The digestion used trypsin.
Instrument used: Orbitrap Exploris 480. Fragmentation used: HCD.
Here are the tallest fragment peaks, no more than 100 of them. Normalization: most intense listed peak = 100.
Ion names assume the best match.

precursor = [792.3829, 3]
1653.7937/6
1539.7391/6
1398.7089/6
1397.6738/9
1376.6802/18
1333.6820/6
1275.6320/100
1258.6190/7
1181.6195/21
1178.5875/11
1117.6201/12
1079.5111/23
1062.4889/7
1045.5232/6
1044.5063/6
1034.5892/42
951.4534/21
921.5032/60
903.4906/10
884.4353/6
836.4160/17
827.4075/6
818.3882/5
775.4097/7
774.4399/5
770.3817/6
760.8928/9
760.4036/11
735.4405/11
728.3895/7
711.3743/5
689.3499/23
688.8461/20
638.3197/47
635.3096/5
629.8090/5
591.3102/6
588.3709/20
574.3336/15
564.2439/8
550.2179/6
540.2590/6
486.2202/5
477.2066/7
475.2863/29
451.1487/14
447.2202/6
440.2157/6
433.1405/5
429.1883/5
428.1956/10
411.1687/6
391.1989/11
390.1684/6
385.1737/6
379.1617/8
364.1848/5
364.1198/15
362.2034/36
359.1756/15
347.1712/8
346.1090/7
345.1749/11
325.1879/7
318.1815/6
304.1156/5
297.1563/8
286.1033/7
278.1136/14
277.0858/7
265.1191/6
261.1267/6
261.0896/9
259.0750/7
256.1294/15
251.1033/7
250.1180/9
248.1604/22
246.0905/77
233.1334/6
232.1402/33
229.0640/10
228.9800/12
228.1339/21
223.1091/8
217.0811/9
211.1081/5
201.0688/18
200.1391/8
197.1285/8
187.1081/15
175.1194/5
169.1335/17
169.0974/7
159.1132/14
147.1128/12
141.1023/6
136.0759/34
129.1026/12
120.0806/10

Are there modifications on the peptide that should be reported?
No.

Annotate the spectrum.
120.0806  imm. F
136.0759  imm. Y
169.1335  int PV-CO
175.1194  y1
197.1285  int PV
200.1391  int NL-CO
223.1091  int SY-CO
228.1339  int NL
229.0640  b2-NH3
232.1402  y2
246.0905  b2
250.1180  int NY-CO
251.1033  int SY
265.1191  int YT
278.1136  int NY
325.1879  int PVQ
347.1712  y3
359.1756  b3
364.1848  int LSY
379.1617  int NYT
391.1989  int YLN
428.1956  b4-H2O
440.2157  int PVQD
540.2590  y9++
574.3336  y5
629.8090  y11-NH3++
638.3197  y11++
688.8461  y12++
689.3499  y6
770.3817  y13++
818.3882  b7-H2O
827.4075  y14++
836.4160  y7
951.4534  y8
1062.4889  y9-NH3
1079.5111  y9
1178.5875  y10
1258.6190  y11-NH3
1275.6320  y11
1376.6802  y12
1653.7937  y14

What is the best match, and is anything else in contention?
* MNLSYLNYTPVQDFDVKDGR (0.99)

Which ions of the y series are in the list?
y1, y2, y3, y5, y6, y7, y8, y9, y10, y11, y12, y13 and y14.